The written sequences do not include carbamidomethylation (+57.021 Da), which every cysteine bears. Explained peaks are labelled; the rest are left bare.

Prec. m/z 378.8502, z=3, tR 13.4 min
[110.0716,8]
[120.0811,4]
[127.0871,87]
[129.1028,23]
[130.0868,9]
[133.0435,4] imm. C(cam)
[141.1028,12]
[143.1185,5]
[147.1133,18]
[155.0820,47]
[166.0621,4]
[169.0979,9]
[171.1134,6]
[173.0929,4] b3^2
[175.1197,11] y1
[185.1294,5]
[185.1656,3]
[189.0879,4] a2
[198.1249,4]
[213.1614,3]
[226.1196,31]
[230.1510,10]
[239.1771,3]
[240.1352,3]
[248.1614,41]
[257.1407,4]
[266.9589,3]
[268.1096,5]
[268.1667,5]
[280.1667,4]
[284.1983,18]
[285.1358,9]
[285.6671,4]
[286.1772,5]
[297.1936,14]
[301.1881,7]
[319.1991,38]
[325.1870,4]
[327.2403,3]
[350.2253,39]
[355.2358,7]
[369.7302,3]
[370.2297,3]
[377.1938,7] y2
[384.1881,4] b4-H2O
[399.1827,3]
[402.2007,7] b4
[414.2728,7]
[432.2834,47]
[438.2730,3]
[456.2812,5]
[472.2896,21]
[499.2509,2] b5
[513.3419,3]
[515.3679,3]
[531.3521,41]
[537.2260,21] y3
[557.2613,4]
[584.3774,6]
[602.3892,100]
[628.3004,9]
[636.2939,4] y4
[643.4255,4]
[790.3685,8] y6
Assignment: SEKGPVCW(+15.99)R (confidence 0.40)
Precursor neutral mass: 1133.529 Da

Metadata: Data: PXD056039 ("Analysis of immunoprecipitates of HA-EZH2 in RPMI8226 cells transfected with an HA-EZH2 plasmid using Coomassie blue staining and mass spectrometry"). The biological material was derived from Homo sapiens. Sample conditions: strain: RPMI8226; material: myeloma cell line immunoprecipitate; genotype: transfected with HA-EZH2 plasmid; treatment: anti-HA immunoprecipitation (bait HA-EZH2); extract: anti-HA immunoprecipitate, SDS-PAGE gel band, trypsin digest. The protease used was trypsin. Instrument = LTQ Orbitrap; fragmentation = HCD.